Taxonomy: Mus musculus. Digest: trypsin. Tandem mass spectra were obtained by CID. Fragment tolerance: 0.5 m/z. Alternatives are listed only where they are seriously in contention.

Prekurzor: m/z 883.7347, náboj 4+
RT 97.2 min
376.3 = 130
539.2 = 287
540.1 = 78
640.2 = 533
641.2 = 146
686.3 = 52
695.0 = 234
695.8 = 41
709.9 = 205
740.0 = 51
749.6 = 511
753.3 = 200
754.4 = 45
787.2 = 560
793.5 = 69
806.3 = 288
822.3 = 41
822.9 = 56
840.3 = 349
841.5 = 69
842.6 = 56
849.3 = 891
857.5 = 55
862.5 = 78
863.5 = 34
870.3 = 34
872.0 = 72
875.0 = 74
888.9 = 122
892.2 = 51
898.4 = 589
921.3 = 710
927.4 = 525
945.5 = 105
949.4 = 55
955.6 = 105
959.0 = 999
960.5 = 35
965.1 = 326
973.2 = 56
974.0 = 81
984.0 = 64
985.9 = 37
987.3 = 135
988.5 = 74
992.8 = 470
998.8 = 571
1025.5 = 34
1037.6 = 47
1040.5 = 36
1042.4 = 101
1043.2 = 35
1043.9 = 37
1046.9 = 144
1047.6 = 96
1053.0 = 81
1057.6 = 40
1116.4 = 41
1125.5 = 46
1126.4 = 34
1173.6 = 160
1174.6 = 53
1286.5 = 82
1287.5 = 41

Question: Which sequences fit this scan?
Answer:
#1 [TMT6plex]-TFNQVEIK[TMT6plex]PEMIGHYLGEFSITYK[TMT6plex] - near certain

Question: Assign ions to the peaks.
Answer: [(376.3, "y1"), (539.2, "y2"), (640.2, "y3"), (753.3, "y4"), (840.3, "y5"), (987.3, "y6"), (1116.4, "y7"), (1173.6, "y8"), (1286.5, "y9"), (1057.6, "y16 2+"), (709.9, "b8 2+"), (888.9, "b11 2+"), (945.5, "b12 2+"), (974.0, "b13 2+"), (1042.4, "b14 2+"), (695.0, "b14 3+"), (749.6, "b15 3+"), (787.2, "b16 3+"), (806.3, "b17 3+"), (849.3, "b18 3+"), (898.4, "b19 3+"), (927.4, "b20 3+"), (998.8, "b22 3+"), (1053.0, "b23 3+"), (540.1, "y2 isotope"), (641.2, "y3 isotope"), (754.4, "y4 isotope"), (841.5, "y5 isotope"), (988.5, "y6 isotope"), (1174.6, "y8 isotope"), (1287.5, "y9 isotope")]

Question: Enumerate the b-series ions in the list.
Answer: b8, b11, b12, b13, b14, b15, b16, b17, b18, b19, b20, b22 and b23.

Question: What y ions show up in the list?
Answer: y1, y2, y3, y4, y5, y6, y7, y8, y9 and y16.

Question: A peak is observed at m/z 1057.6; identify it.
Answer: You are looking at y16 2+ at m/z 1057.6, which corresponds to the last 16 residues (PEMIGHYLGEFSITYK), charge 2+.